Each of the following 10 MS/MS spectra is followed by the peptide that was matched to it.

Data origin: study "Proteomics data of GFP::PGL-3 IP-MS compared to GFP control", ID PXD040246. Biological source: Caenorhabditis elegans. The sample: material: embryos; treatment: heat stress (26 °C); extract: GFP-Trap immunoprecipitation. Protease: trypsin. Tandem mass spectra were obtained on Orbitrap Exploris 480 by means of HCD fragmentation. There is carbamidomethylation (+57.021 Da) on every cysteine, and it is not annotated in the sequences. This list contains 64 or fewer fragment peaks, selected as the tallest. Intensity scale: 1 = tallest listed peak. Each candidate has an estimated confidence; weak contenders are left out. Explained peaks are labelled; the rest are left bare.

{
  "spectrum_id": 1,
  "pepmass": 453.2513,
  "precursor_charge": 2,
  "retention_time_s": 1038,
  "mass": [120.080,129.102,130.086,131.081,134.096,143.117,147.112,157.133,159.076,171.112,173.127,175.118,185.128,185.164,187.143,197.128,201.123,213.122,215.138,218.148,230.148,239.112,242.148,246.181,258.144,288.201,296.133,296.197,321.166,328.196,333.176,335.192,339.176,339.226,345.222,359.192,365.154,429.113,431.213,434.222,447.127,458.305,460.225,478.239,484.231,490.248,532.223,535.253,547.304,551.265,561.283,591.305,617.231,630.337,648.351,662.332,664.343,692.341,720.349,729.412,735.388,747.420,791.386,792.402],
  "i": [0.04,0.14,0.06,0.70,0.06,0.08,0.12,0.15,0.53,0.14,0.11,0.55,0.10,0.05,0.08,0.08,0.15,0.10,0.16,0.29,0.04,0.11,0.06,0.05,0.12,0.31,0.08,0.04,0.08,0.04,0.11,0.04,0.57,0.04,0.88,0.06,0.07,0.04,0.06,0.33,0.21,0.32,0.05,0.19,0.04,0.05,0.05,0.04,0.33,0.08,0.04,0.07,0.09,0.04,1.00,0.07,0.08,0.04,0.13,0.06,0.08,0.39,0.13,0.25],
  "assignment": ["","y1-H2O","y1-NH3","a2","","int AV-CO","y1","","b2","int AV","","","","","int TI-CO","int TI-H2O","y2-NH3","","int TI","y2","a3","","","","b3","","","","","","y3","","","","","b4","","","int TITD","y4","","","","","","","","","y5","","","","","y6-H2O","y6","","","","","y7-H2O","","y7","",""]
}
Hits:
1. SAVTITDAK | secure
Backbone bonds with an ion: 7 of 8

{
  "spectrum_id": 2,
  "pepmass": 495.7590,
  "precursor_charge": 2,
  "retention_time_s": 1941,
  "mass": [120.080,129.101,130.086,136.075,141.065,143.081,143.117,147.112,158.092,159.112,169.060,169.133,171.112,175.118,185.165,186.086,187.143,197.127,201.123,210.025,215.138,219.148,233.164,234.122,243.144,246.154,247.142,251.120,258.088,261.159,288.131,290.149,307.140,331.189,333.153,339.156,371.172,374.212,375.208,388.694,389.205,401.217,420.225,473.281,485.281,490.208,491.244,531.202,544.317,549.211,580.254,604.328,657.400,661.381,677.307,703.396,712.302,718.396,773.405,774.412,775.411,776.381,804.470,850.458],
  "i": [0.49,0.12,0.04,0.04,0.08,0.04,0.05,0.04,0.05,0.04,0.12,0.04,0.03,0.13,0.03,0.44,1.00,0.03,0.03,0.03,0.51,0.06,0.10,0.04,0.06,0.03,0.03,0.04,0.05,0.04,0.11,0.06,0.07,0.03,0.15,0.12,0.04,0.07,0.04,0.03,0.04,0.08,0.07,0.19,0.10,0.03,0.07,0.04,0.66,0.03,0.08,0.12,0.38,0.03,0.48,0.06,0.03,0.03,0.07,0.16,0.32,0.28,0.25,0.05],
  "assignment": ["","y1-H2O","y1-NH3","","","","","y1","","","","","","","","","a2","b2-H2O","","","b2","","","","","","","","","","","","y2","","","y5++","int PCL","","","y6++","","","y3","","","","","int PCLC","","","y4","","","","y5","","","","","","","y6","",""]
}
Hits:
1. TIVPCLCK | secure
Backbone bonds with an ion: 6 of 7

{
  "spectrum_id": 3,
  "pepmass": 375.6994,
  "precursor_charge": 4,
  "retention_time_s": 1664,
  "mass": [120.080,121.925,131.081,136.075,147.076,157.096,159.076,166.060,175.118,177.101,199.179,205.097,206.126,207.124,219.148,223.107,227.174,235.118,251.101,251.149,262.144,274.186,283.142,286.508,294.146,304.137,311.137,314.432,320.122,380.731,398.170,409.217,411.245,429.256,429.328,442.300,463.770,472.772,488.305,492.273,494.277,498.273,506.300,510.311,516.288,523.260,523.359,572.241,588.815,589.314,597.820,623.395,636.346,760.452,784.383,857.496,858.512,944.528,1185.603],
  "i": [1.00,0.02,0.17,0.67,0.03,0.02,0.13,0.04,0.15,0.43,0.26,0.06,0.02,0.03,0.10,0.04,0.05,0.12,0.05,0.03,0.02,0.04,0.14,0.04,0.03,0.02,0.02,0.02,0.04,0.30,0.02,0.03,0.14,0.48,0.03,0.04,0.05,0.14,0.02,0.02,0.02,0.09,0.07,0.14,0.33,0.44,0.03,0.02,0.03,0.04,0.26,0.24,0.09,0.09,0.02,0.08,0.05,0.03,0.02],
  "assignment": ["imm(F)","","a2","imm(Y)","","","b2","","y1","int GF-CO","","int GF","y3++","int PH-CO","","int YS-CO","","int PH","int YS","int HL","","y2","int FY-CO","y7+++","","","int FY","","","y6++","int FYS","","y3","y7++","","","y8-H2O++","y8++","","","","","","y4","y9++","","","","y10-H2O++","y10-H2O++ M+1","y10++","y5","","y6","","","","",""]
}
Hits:
1. TGFYSSPHLVHVR | secure
Backbone bonds with an ion: 11 of 12

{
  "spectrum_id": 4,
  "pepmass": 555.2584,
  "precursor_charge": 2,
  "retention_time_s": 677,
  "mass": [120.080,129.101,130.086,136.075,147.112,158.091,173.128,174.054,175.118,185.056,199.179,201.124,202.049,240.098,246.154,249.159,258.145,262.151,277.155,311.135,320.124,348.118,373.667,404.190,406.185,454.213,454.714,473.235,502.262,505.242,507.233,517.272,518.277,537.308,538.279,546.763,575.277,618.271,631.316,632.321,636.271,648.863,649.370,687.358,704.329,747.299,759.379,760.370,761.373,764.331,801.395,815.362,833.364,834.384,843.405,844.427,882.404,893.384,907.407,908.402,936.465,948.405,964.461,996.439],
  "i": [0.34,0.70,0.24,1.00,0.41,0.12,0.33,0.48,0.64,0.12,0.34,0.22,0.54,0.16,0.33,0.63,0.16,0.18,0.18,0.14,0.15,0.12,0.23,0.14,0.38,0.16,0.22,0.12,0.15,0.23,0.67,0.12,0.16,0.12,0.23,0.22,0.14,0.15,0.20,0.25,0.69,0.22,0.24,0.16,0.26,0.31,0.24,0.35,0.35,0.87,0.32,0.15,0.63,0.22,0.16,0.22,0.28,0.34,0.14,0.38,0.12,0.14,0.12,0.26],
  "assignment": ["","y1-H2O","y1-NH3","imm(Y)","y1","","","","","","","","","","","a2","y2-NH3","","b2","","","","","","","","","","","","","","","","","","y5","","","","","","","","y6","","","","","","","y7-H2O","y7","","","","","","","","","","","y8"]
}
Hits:
1. LYEEEGNQK | secure
Backbone bonds with an ion: 5 of 8

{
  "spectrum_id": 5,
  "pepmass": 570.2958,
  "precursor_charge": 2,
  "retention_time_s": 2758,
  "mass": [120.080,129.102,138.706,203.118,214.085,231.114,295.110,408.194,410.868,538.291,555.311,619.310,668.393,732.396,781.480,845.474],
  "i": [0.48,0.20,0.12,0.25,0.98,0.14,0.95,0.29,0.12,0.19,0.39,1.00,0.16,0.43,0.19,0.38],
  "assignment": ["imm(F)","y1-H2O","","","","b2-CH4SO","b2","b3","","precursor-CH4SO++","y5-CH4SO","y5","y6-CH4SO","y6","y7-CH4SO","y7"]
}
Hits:
1. FM(ox)ILPDM(ox)LK | probable
Backbone bonds with an ion: 3 of 8

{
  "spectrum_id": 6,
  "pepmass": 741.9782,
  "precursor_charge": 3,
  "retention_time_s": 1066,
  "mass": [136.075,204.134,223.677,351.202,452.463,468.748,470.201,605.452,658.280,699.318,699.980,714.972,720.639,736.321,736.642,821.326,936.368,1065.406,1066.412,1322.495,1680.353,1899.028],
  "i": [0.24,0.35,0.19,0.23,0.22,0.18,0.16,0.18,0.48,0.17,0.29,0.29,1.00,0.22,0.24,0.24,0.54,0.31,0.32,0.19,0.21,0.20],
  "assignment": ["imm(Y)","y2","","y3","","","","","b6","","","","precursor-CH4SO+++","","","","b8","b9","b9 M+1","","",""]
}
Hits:
1. RGAEEDYDEQEM(ox)M(ox)KEFGK | probable
Backbone bonds with an ion: 5 of 17

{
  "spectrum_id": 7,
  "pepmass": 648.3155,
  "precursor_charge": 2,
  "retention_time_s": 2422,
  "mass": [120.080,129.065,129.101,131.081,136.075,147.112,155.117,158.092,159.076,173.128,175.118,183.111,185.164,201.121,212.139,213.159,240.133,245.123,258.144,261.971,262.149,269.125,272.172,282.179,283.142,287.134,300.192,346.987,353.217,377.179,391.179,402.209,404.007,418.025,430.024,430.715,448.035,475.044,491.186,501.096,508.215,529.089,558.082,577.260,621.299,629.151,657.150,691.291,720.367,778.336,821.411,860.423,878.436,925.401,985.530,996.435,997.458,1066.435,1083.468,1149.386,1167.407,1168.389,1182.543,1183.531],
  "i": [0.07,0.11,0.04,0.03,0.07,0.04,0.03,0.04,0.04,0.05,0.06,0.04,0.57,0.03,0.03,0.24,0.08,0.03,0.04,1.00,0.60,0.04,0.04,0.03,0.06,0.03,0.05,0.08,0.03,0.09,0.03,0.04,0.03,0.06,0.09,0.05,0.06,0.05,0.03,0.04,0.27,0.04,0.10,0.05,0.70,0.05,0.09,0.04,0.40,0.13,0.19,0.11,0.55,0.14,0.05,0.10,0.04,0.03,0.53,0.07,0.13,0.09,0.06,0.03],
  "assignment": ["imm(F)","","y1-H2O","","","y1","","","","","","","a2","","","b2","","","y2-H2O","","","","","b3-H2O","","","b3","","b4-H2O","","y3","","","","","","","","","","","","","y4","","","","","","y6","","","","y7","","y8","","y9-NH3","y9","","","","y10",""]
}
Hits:
1. IVSAFSNWDEK | secure
Backbone bonds with an ion: 8 of 10

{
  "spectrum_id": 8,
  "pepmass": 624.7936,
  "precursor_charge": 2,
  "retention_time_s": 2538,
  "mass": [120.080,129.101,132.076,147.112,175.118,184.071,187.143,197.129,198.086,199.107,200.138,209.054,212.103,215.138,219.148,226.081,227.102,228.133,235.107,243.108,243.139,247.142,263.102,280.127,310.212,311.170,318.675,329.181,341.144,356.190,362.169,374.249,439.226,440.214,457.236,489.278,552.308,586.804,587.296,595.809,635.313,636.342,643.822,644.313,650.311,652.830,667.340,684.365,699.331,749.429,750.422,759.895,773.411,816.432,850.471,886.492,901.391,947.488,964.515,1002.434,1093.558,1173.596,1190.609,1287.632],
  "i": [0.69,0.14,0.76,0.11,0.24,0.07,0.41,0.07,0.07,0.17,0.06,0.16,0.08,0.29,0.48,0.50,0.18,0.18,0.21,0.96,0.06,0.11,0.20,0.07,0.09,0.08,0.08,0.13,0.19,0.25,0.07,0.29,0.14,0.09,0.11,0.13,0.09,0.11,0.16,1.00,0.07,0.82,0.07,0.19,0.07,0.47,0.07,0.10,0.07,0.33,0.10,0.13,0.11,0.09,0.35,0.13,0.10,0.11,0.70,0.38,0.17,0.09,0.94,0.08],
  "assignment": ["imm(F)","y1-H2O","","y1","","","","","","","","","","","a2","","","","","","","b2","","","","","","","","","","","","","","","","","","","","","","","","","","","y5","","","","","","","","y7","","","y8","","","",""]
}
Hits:
1. FVTSDFEEFK | probable
Backbone bonds with an ion: 4 of 9

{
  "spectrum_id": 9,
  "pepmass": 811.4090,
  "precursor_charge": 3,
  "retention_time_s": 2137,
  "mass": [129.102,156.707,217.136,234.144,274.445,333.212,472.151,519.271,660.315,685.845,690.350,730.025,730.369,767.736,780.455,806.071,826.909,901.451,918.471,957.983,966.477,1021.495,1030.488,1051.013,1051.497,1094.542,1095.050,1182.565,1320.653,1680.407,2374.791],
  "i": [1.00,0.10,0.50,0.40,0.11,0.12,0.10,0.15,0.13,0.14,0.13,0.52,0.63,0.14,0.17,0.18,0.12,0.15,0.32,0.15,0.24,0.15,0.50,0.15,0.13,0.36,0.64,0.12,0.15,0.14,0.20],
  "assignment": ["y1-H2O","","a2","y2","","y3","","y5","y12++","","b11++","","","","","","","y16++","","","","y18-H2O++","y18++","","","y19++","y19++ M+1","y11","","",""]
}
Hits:
1. MLKEELQQLHEQGSYVGEVSK | probable
Backbone bonds with an ion: 9 of 20

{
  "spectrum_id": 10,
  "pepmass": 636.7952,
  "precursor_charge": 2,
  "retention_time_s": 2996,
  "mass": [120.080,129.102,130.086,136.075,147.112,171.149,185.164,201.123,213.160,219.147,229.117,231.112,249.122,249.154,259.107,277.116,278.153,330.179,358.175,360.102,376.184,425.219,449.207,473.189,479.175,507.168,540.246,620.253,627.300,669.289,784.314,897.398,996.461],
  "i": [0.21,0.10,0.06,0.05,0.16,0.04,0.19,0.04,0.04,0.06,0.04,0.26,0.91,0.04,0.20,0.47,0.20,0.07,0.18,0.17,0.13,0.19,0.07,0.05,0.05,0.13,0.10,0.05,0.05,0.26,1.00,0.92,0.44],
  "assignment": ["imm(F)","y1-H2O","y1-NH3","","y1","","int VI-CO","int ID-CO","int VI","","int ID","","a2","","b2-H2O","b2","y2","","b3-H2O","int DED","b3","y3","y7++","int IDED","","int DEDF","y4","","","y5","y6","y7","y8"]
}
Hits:
1. EFVIDEDFMK | secure
Backbone bonds with an ion: 8 of 9